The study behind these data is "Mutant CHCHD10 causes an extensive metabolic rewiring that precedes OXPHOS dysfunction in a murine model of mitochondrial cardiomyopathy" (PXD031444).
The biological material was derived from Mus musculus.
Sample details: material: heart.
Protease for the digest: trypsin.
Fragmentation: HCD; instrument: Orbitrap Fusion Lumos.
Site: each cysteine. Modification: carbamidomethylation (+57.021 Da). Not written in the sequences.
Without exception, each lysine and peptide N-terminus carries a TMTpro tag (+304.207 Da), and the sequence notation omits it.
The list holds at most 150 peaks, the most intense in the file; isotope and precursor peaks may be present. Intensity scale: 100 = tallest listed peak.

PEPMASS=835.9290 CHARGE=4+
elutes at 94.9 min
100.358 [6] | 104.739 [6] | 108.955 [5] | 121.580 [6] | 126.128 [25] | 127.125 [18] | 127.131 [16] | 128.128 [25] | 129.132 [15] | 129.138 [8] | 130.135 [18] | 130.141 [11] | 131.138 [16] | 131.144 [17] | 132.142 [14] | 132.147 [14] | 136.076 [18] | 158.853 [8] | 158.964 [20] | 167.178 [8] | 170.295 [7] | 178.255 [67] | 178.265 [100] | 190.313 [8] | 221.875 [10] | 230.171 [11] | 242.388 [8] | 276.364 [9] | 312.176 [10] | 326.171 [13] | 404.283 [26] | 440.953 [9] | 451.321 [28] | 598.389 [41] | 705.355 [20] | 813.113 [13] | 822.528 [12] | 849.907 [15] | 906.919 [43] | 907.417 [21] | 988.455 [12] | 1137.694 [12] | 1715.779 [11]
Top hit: VPLAHPEDMDSSDNYVEPLDTIFK
Chance of being right: 90%
Theoretical neutral mass: 3339.6830 Da
Explained intensity: 59%
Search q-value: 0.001
Source protein: Rho GTPase-activating protein 5 (Arhgap5, P97393)
Location: 1077-1100
Protein's organism: Mus musculus
Measured neutral mass: 3339.687 Da
Matched peaks: 451.32 -> y1, 598.39 -> y2, 1137.69 -> y7, 404.28 -> b1, 822.53 -> b5, 705.36 -> b10^2, 849.91 -> b13^2, 906.92 -> b14^2, 988.46 -> b15^2, 326.17 -> int. VEP, 136.08 -> imm(Y), 126.13 -> tag reporter, 127.13 -> tag reporter, 127.13 -> tag reporter, 128.13 -> tag reporter, 129.13 -> tag reporter, 129.14 -> tag reporter, 130.14 -> tag reporter, 130.14 -> tag reporter, 131.14 -> tag reporter, 131.14 -> tag reporter, 132.14 -> tag reporter, 132.15 -> tag reporter, 907.42 -> b14^2 isotope